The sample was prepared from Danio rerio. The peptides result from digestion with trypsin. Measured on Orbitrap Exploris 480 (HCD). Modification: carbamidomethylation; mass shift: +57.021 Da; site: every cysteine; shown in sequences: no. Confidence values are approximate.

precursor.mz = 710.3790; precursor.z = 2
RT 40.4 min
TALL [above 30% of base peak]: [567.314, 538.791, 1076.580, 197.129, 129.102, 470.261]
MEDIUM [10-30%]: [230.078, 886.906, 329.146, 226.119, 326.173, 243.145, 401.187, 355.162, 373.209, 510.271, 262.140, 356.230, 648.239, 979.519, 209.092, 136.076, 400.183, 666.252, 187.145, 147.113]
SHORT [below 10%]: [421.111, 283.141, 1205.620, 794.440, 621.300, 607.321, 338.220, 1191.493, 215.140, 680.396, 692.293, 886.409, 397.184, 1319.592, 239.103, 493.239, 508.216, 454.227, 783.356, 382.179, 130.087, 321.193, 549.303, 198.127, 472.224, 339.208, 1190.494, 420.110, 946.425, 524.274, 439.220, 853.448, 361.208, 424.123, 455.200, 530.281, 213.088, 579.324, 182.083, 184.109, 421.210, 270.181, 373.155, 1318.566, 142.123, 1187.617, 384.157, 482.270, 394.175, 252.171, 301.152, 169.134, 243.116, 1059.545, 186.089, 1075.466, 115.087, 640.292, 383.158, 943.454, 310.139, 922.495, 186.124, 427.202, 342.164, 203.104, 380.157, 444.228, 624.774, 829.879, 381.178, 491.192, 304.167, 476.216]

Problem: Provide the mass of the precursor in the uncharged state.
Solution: 1418.743 Da, obtained as 2 × (m/z − 1.00728).

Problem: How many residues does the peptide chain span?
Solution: Residues: 13.

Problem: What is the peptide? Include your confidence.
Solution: {"LTEPGQNLPPPEK": "almost certain, 99%"}

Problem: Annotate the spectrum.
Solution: 147.113 = y1, 373.209 = y3, 470.261 = y4, 567.314 = y5, 680.396 = y6, 794.440 = y7, 922.495 = y8, 979.519 = y9, 1076.580 = y10, 538.791 = y10 2+, 1205.620 = y11, 215.140 = b2, 853.448 = b8, 129.102 = y1-H2O, 130.087 = y1-NH3, 549.303 = y5-H2O, 1059.545 = y10-NH3, 530.281 = y10-NH3 2+, 1187.617 = y11-H2O, 197.129 = b2-H2O, 326.173 = b3-H2O, 187.145 = a2, 186.089 = internal-GQ, 283.141 = internal-PGQ, 397.184 = internal-PGQN, 421.210 = internal-PPPE, 510.271 = internal-PGQNL, 607.321 = internal-PGQNLP

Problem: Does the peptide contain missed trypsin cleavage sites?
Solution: There are none.

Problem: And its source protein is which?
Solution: Protein ERGIC-53 precursor (lman1, A0AB13A3S9), residues 260 to 272.

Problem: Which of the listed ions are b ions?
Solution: b2 and b8.

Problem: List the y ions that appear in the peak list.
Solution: y1, y3, y4, y5, y6, y7, y8, y9, y10 and y11.